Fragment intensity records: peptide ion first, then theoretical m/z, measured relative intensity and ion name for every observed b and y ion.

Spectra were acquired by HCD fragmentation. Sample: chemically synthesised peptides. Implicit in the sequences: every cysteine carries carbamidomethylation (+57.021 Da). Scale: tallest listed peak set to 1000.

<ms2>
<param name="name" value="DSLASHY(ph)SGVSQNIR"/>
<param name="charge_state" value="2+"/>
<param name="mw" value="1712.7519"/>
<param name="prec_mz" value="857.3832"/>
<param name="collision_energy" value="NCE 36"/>
<mz_array>175.119 203.066 316.150 387.187 402.246 530.305 611.278 617.337 620.777 664.293 699.812 716.405 773.426 799.870 854.308 860.458 998.362 1097.430 1103.488 1240.547 1327.579 1398.616</mz_array>
<intensity_array>320 80 210 50 60 80 120 310 630 480 150 80 260 80 70 1000 50 50 780 220 280 50</intensity_array>
<annotation>"y1" "b2" "b3" "b4" "y3" "y4" "b6" "y5" "y10²⁺" "y11²⁺" "y12²⁺" "y6" "y7" "y14²⁺" "b7" "y8" "b9" "b10" "y9" "y10" "y11" "y12"</annotation>
</ms2>

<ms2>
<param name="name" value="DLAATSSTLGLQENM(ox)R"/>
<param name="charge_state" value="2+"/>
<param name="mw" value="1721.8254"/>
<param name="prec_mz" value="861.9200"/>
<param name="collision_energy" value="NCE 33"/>
<mz_array>175.119 229.118 300.155 322.154 371.193 436.197 472.240 488.748 559.272 565.240 693.298 712.346 806.383 863.404 917.457 976.488 1077.536 1164.568 1251.600 1352.647 1423.685 1494.722</mz_array>
<intensity_array>210 790 1000 60 330 150 190 20 70 190 410 30 190 880 20 350 240 300 380 280 110 50</intensity_array>
<annotation>"y1" "b2" "b3" "y2" "b4" "y3" "b5" "y8²⁺" "b6" "y4" "y5" "y13²⁺" "y6" "y7" "b10" "y8" "y9" "y10" "y11" "y12" "y13" "y14"</annotation>
</ms2>

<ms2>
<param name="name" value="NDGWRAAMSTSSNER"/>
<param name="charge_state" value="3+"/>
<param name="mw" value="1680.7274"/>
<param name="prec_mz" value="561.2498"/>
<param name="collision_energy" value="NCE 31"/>
<mz_array>175.119 230.077 287.099 296.638 304.162 315.143 347.162 350.662 386.180 390.678 418.204 451.701 456.198 495.217 505.237 592.269 605.286 629.279 693.316 698.325 700.316 726.836 754.315 771.353 780.348 784.350 902.394 911.389 982.426 989.426 1053.463 1090.474</mz_array>
<intensity_array>150 310 50 30 30 10 60 40 80 10 110 20 20 20 430 760 130 20 400 160 60 1000 130 300 500 270 120 100 20 50 20 10</intensity_array>
<annotation>"y1" "b2" "b3" "y5²⁺" "y2" "b5²⁺" "y6²⁺" "b6²⁺" "b7²⁺" "y7²⁺" "y3" "b8²⁺" "y8²⁺" "b9²⁺" "y4" "y5" "y11²⁺" "b5" "y6" "y12²⁺" "b6" "y13²⁺" "b14²⁺" "b7" "y7" "y14²⁺" "b8" "y8" "y9" "b9" "y10" "b10"</annotation>
</ms2>

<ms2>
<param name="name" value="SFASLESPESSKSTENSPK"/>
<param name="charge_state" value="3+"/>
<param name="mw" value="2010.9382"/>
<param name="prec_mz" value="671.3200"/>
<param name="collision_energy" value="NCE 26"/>
<mz_array>147.113 235.108 244.166 306.145 393.177 445.241 506.261 532.765 635.304 645.812 689.328 753.850 762.363 810.392 853.908 889.426 977.490 1064.522 1290.617 1377.649</mz_array>
<intensity_array>20 410 40 140 50 10 20 10 20 190 300 480 40 280 660 1000 10 20 40 20</intensity_array>
<annotation>"y1" "b2" "y2" "b3" "b4" "y4" "b5" "y10²⁺" "b6" "y12²⁺" "y13²⁺" "y14²⁺" "y7" "y15²⁺" "y16²⁺" "y17²⁺" "y9" "y10" "y12" "y13"</annotation>
</ms2>

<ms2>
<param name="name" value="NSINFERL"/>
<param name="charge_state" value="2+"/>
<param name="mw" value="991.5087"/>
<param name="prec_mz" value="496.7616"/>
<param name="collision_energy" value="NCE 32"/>
<mz_array>132.102 202.082 288.203 315.166 417.246 564.314 678.357 791.441 878.473</mz_array>
<intensity_array>100 200 70 80 100 240 1000 440 100</intensity_array>
<annotation>"y1" "b2" "y2" "b3" "y3" "y4" "y5" "y6" "y7"</annotation>
</ms2>

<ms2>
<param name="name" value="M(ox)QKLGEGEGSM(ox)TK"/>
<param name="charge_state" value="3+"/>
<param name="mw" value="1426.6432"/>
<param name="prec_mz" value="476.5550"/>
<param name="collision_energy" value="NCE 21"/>
<mz_array>147.113 270.128 276.101 352.176 363.160 380.687 427.682 445.208 456.192 473.719 482.228 512.734 539.249 576.782 640.811 668.292 703.344 725.313 760.366 854.356 911.378</mz_array>
<intensity_array>50 50 125 150 200 75 50 500 50 50 125 50 1000 475 150 125 225 350 50 50 50</intensity_array>
<annotation>"y1" "y5²⁺" "b2" "b6²⁺" "y7²⁺" "b7²⁺" "y8²⁺" "b8²⁺" "y9²⁺" "b9²⁺" "y4" "y10²⁺" "y5" "y11²⁺" "y12²⁺" "y6" "b6" "y7" "b7" "y8" "y9"</annotation>
</ms2>

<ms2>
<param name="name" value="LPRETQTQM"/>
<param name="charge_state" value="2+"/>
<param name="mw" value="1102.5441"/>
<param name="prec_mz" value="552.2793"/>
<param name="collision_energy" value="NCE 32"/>
<mz_array>150.058 211.144 278.117 363.201 367.245 379.165 413.725 477.754 496.288 597.336 725.394 826.442 954.500 990.467</mz_array>
<intensity_array>369 569 169 138 46 77 261 77 62 277 1000 692 354 154</intensity_array>
<annotation>"y1" "b2" "y2" "b6²⁺" "b3" "y3" "b7²⁺" "b8²⁺" "b4" "b5" "b6" "b7" "b8" "y8"</annotation>
</ms2>

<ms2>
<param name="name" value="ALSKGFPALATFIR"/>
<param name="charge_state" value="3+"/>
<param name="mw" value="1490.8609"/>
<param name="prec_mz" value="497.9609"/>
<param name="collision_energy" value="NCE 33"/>
<mz_array>175.119 185.128 268.663 288.203 351.203 386.721 435.271 443.263 444.769 457.277 518.303 536.319 604.345 607.356 654.377 701.398 720.440 772.435 791.477 885.519 888.530 956.556 1092.620</mz_array>
<intensity_array>150 120 30 110 140 30 300 10 20 20 20 680 410 1000 20 60 320 590 80 70 70 10 20</intensity_array>
<annotation>"y1" "b2" "y4²⁺" "y2" "b7²⁺" "b8²⁺" "y3" "b9²⁺" "y8²⁺" "b5" "y9²⁺" "y4" "b6" "y5" "y12²⁺" "b7" "y6" "b8" "y7" "b9" "y8" "b10" "y10"</annotation>
</ms2>

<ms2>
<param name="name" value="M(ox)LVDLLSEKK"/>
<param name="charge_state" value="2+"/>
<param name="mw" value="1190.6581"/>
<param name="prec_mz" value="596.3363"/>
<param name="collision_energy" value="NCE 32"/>
<mz_array>147.113 261.127 275.208 360.195 404.250 416.742 466.277 475.222 491.282 522.819 588.306 604.366 701.390 717.451 832.477 931.546 1044.630</mz_array>
<intensity_array>170 770 340 590 90 10 70 160 370 40 80 280 20 310 900 1000 140</intensity_array>
<annotation>"y1" "b2" "y2" "b3" "y3" "y7²⁺" "y8²⁺" "b4" "y4" "y9²⁺" "b5" "y5" "b6" "y6" "y7" "y8" "y9"</annotation>
</ms2>

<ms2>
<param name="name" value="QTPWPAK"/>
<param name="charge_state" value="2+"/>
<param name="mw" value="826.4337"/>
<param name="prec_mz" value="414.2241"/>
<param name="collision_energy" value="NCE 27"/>
<mz_array>147.113 218.150 230.114 299.671 315.203 501.282 598.335 699.382</mz_array>
<intensity_array>170 90 120 570 1000 140 550 30</intensity_array>
<annotation>"y1" "y2" "b2" "y5²⁺" "y3" "y4" "y5" "y6"</annotation>
</ms2>

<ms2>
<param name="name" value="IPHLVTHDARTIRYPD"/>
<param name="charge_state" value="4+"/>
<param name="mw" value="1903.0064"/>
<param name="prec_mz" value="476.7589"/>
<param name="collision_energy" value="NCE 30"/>
<mz_array>211.144 231.098 348.203 415.211 457.248 481.916 496.270 519.611 553.783 565.297 597.648 622.313 672.836 722.371 764.394 778.913 847.442</mz_array>
<intensity_array>62 62 86 86 12 25 988 148 271 1000 741 198 309 494 25 642 86</intensity_array>
<annotation>"b2" "y2" "b3" "y10³⁺" "b8²⁺" "y12³⁺" "y8²⁺" "y13³⁺" "y9²⁺" "y14³⁺" "y15³⁺" "y10²⁺" "y11²⁺" "y12²⁺" "y6" "y13²⁺" "y14²⁺"</annotation>
</ms2>